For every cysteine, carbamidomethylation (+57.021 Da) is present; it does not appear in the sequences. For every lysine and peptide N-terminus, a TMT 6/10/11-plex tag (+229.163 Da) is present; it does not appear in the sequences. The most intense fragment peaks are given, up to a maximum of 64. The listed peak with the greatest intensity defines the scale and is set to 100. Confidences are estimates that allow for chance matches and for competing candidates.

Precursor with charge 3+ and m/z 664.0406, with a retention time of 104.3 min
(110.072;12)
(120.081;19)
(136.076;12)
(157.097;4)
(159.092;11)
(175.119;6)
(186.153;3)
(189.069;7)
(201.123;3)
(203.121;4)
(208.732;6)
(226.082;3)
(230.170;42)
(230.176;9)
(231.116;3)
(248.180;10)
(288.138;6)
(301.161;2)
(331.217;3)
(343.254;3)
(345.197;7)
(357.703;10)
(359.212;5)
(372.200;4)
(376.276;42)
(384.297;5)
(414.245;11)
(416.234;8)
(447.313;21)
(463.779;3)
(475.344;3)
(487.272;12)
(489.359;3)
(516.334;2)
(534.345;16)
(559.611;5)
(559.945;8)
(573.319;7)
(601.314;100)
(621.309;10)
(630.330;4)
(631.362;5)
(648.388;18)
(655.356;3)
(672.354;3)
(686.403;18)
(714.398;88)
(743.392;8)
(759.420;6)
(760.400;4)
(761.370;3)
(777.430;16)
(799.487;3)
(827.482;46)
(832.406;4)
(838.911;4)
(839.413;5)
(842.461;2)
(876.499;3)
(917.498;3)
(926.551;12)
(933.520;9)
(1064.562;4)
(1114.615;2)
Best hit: DAANILVMGVENSAK
Reliability: very strong
Molecular formula: C80[13C]8H150N20[15N]2O27S
Calculated monoisotopic mass: 1989.0971 Da
Bonds covered: 14 of 14
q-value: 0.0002
Source protein: Required for meiotic nuclear division protein 1 homolog (RMND1, Q9NWS8)
Protein positions: 205-219
Neutral mass: 1989.100 Da
Order not shown by the fragments: none
Fragment assignments:
- internal-GV, 157.10
- internal-MG, 189.07
- internal-VM-CO, 203.12
- cleaved tag, 230.17
- internal-VM, 231.12
- internal-VMG, 288.14
- b1, 345.20
- y1, 376.28
- b2, 416.23
- y2, 447.31
- b3, 487.27
- y3-H2O, 516.33
- y3, 534.35
- y9-H2O^2, 573.32
- b4, 601.31
- y4-NH3, 631.36
- y4, 648.39
- y11-H2O^2, 686.40
- b5, 714.40
- y5-H2O, 759.42
- y5-NH3, 760.40
- y5, 777.43
- a6, 799.49
- b6, 827.48
- y6, 876.50
- b7, 926.55
- y7, 933.52
- y8, 1064.56
- b9, 1114.62

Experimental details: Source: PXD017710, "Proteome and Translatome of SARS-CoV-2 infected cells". Sample organism: Homo sapiens. Recorded for this sample: run type: fraction series; material: cells; fraction: 5. The digest was prepared with trypsin. Acquired on Q Exactive HF with HCD.